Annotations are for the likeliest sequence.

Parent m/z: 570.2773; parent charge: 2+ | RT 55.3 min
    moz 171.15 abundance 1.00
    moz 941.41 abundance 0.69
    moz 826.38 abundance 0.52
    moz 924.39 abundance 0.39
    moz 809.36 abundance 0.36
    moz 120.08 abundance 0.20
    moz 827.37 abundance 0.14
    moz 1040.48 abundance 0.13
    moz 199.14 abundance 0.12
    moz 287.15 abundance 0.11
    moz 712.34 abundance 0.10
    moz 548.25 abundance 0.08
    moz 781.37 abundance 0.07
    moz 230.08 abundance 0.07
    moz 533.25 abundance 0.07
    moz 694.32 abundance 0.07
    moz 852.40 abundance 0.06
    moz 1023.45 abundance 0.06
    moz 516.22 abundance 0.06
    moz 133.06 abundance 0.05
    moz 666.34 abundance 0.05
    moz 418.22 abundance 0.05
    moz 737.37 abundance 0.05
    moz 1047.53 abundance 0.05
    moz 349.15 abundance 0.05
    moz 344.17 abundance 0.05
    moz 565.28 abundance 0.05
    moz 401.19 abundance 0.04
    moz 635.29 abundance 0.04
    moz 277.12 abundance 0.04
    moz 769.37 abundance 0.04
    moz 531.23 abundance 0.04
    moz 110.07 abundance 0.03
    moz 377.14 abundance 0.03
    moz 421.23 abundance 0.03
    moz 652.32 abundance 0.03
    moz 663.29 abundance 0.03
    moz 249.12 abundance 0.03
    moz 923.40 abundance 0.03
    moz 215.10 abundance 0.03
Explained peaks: y1 at 133.06 | y4 at 565.28 | y5 at 712.34 | y6 at 769.37 | y7 at 826.38 | y8 at 941.41 | y9 at 1040.48 | b2 at 199.14 | y4-17 at 548.25 | y7-17 at 809.36 | y8-18 at 923.40 | y8-17 at 924.39 | y9-17 at 1023.45 | a2 at 171.15 | int VD at 215.10 | int DGG at 230.08 | int FE-28 at 249.12 | int FE at 277.12 | int DGGF at 377.14 | int GGFR at 418.22 | immonium F at 120.08
Rank 1: VVDGGFRFEN
Confidence in the match: confident, 99%
Mods: none
Monoisotopic mass: 1138.5407 Da
Precursor error: -0.6 ppm
Explained intensity: 79%
Backbone bonds with an ion: 7 of 9
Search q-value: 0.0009
Termini: one end was not made by the enzyme
Stretches of unproven order: R7-E9

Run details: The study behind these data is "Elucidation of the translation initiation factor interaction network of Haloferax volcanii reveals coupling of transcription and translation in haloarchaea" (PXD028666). Sample source (organism): Haloferax volcanii. The study maps the protein-protein interaction network of archaeal translation initiation factors and RNA polymerase subunits in Haloferax volcanii. N-terminally His6-tagged baits were overproduced in deletion or wild-type strains, affinity isolated under high salt, and co-isolated proteins identified by LC-MS/MS, with DHFR-overproducing and empty-vector strains as negative controls, in three biological replicates. Conditions of this sample: material: cytoplasmic extract, nickel affinity eluate; extract: His6-tag co-affinity isolation, tryptic digest. Proteolysis was carried out with trypsin. The instrument was LTQ Orbitrap Velos, and the fragmentation method was HCD.